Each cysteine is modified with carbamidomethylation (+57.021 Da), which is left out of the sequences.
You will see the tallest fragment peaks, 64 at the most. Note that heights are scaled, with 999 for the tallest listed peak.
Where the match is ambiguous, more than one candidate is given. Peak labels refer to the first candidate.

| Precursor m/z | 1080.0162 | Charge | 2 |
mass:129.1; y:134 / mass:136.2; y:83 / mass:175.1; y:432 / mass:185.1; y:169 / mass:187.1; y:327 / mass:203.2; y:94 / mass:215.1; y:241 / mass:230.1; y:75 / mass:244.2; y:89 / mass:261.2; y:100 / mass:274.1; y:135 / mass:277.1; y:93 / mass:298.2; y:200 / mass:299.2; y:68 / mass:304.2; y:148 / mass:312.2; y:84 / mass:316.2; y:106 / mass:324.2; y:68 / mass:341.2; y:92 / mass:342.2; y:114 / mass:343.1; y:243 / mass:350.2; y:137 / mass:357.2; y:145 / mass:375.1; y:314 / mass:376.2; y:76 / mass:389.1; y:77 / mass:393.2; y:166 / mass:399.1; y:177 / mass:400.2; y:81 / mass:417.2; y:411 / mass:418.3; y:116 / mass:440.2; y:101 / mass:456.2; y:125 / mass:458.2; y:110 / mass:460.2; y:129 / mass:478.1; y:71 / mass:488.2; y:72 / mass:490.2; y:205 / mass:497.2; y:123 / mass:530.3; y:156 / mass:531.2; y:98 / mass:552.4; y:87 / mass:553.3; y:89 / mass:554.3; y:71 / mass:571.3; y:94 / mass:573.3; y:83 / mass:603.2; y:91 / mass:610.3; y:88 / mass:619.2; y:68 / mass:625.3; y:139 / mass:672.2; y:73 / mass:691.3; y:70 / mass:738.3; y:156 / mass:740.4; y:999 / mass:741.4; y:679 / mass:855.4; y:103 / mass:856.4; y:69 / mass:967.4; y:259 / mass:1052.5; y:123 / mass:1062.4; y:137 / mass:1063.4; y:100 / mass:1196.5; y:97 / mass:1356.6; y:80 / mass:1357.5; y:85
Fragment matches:
y1 +R: 175.1
y2 +E: 304.2
y4 +IL: 530.3
y6 +PI: 740.4
y7 +N[Deamidated]: 855.4
y10 +DPE: 1196.5
y11 +C: 1356.6
b2 +DV: 215.1
b3 +T: 316.2
y5-H2O: 625.3
b3-H2O: 298.2
b4-H2O: 399.1
b5-H2O: 456.2
b6-H2O: 571.3
b7-H2O: 672.2
a2: 187.1
a4: 389.1
y3 or b4: 417.2
y7 iso1: 856.4
y11 iso1: 1357.5
First choice: DVTTGDTLCDPEN[Deamidated]PIILER, probability 90%
Mods: deamidation on N13
Formula: C90H147N23O36S
Explained intensity: 42%
Bond coverage: 9 of 18
Residues the ladder does not order: D1-V2, T4-L8, D10-E12, P14-I15

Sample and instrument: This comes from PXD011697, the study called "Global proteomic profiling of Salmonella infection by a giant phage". This sample is of Salmonella phage SPN3US origin. Sample details: material: cells; medium: M9CA medium with glucose. Protein digestion was performed with trypsin. Instrument of acquisition: Orbitrap Fusion Lumos. Fragment m/z values are accurate only to about 0.5.